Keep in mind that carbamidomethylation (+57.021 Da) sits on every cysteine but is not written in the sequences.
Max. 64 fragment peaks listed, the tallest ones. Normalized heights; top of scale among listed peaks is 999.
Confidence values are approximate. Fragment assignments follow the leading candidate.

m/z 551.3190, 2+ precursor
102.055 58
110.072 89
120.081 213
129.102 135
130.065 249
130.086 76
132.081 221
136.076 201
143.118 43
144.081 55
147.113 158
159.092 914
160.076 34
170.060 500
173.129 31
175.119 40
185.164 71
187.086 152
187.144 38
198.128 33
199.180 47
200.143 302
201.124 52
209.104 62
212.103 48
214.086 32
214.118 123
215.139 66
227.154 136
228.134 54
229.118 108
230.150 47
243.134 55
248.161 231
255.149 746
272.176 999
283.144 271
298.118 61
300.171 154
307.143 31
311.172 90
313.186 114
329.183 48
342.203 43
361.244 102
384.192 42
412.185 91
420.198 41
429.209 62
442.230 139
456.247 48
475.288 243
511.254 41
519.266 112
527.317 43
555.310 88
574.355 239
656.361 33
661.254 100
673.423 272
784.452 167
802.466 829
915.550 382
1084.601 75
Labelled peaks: {"147.11": "y1 +K", "248.16": "y2 +T", "361.24": "y3 +I", "475.29": "y4 +N", "574.36": "y5 +V", "673.42": "y6 +V", "802.47": "y7 +E", "915.55": "y8 +L", "300.17": "b2 +WL", "429.21": "b3 +E", "129.10": "y1-H2O", "130.09": "y1-NH3", "230.15": "y2-H2O", "784.45": "y7-H2O", "272.18": "a2", "187.14": "int IT-CO", "201.12": "int EV-CO", "214.12": "int VN", "215.14": "int IT", "228.13": "int NI", "229.12": "int EV", "243.13": "int LE", "311.17": "int NIT-H2O", "313.19": "int VVN", "329.18": "int NIT", "342.20": "int LEV", "442.23": "int EVVN", "102.06": "imm(E)", "159.09": "imm(W)"}
Plausible peptides: {"WLEVVNITK": 0.99}
Chemical formula: C52H84N12O14
Monoisotopic mass: 1100.6230 Da
Precursor error: +0.4 ppm
Share of listed intensity explained: 58%
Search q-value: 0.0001
From protein: Titin isoform X1 (ttn.1, A0AC58GHJ4)
Neutral mass: 1100.623 Da
Residues the ladder does not order: none

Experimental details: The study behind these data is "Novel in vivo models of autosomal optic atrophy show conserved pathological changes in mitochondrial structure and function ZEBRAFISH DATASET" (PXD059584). Derived from Danio rerio. Conditions of this sample: material: larval heads. Protein cleavage by trypsin. These spectra were measured on Q Exactive. The peak lists were processed by MaxQuant, which moves fragments of known charge to their 1+ m/z.